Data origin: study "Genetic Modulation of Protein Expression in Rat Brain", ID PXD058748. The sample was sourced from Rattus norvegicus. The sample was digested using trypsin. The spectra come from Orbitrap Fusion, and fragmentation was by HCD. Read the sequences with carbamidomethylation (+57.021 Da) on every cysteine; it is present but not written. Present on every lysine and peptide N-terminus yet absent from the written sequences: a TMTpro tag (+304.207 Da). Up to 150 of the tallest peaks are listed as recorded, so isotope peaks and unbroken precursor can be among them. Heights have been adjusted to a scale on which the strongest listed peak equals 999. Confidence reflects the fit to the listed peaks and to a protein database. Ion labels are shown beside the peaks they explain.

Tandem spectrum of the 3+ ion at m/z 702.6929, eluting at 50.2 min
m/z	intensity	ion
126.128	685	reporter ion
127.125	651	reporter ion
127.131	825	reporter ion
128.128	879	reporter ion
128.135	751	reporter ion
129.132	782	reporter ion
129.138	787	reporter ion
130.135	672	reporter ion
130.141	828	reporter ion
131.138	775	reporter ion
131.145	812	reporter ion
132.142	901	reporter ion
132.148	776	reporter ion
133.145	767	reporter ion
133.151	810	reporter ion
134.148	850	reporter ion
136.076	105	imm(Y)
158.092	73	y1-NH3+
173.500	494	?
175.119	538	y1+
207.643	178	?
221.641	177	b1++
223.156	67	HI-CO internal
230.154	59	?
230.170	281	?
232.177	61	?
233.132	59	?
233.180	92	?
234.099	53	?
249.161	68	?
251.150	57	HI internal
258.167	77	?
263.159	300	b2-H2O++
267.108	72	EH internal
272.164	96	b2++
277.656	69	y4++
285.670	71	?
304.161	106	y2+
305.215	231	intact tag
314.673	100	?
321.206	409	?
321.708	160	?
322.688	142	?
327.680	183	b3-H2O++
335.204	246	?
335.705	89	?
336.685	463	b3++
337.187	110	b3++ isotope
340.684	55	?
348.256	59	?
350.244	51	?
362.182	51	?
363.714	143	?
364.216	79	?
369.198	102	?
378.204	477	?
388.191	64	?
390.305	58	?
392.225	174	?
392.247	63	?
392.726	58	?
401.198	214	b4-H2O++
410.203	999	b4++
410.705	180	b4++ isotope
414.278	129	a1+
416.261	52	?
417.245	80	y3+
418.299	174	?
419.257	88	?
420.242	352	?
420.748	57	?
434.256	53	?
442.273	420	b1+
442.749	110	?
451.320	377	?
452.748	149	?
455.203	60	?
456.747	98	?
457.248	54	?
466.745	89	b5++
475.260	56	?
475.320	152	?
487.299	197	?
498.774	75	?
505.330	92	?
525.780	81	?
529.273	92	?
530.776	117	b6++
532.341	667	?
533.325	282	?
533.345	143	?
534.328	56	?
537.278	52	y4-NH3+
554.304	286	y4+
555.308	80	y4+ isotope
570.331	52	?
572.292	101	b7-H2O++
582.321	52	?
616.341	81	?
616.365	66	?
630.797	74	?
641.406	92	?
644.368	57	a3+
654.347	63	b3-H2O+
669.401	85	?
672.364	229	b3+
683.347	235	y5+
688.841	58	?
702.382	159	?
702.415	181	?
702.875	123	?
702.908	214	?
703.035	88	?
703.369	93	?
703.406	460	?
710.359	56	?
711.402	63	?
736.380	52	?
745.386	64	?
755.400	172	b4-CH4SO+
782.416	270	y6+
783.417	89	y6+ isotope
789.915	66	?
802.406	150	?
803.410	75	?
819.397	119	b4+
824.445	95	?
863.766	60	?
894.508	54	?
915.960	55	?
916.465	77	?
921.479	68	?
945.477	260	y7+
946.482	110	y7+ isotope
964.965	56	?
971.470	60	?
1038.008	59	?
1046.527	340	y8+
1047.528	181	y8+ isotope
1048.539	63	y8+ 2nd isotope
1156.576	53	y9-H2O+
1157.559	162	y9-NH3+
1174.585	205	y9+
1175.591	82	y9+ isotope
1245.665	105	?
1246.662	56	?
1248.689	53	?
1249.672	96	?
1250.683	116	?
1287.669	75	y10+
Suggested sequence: HTEM(+15.99)IQTYVEHIER
Conf.: 99%
Could also be: none
Modified residues: oxidation on M4 | Formula: C85[13C]7H145N23[15N]2O29S | Error: +1.5 ppm | Matched intensity: 65% | Backbone bonds with an ion: 13 of 13 | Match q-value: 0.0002 | Protein match: C-Jun-amino-terminal kinase-interacting protein 3 (Mapk8ip3, E9PSK7) | Organism: Rattus norvegicus | Precursor neutral mass: 2105.057 Da